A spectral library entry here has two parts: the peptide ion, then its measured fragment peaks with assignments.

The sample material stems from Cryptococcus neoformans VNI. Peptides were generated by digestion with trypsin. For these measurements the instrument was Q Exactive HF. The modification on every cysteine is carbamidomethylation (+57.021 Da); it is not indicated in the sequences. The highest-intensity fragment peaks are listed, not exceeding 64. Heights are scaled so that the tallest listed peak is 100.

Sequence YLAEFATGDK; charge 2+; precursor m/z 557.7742
56.050 [3]
70.066 [18]
72.081 [33]
74.061 [5] Imm-T
84.045 [6] Imm-E-18
84.081 [8] Imm-K-17
86.097 [66] Imm-L/I
87.056 [3]
88.040 [2] Imm-D
101.071 [5]
102.055 [4] Imm-E
104.053 [3]
110.071 [8]
116.071 [8]
120.081 [10] Imm-F
129.102 [11] y1-18
130.086 [3] y1-17
132.102 [4]
133.061 [4]
136.075 [75] Imm-Y
143.118 [9]
147.113 [9] y1
157.133 [5] int(LA-28)
159.076 [5] int(TG)
159.092 [4]
159.113 [2]
169.097 [3]
171.112 [14]
173.092 [3] int(AT)
173.128 [7]
175.119 [5]
183.149 [4]
185.128 [5] int(LA)
185.165 [10]
187.107 [3]
189.123 [2]
197.128 [6]
201.087 [6] int(AE)
201.123 [4]
211.144 [4]
213.160 [6]
214.118 [2]
215.138 [8]
223.107 [2]
229.118 [2]
233.149 [2]
242.149 [7]
243.134 [2]
249.159 [100] a2
260.196 [2]
277.154 [43] b2
299.171 [2]
319.160 [4] y3
348.191 [6] b3
420.208 [6] y4
447.255 [2]
457.269 [3]
457.771 [3]
491.245 [6] y5
582.267 [2]
638.313 [11] y6
762.386 [2]
767.356 [6] y7
838.392 [19] y8
Estimated confidence: 0.99